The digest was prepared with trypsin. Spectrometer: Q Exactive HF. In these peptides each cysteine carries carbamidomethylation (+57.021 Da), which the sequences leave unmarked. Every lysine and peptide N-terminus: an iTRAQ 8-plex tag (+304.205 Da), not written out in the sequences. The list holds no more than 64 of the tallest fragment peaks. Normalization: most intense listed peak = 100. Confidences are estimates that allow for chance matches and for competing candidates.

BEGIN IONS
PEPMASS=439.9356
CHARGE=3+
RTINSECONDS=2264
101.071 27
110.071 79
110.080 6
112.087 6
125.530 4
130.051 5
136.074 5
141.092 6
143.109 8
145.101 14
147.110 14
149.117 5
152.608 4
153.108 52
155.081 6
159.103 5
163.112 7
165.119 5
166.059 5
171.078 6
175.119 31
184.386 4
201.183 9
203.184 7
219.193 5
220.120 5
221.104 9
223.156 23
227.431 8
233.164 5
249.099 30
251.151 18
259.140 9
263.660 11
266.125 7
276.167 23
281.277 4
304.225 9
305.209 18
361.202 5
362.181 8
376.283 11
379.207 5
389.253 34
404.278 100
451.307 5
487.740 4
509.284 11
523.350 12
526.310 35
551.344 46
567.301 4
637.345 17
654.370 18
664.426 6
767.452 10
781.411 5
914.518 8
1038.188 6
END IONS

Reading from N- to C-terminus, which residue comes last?
Arginine, i.e. R.

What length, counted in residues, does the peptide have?
It contains 8 residues.

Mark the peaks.
mz,ion
101.07,immonium Q
110.07,immonium H
112.09,immonium R-NH3
175.12,y1+
223.16,int HI-CO
251.15,int HI
259.14,y2-NH3+
263.66,y4++
266.13,int QH
276.17,y2+
376.28,a1+
379.21,int LQH
389.25,y3+
404.28,b1+
509.28,y4-NH3+
523.35,a2+
526.31,y4+
551.34,b2+
637.35,y5-NH3+
654.37,y5+
664.43,b3+
767.45,y6+
914.52,y7+

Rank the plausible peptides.
VFLQHITR
ID confidence: 99%
Lower-ranked matches: n/a

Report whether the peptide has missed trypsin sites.
None present.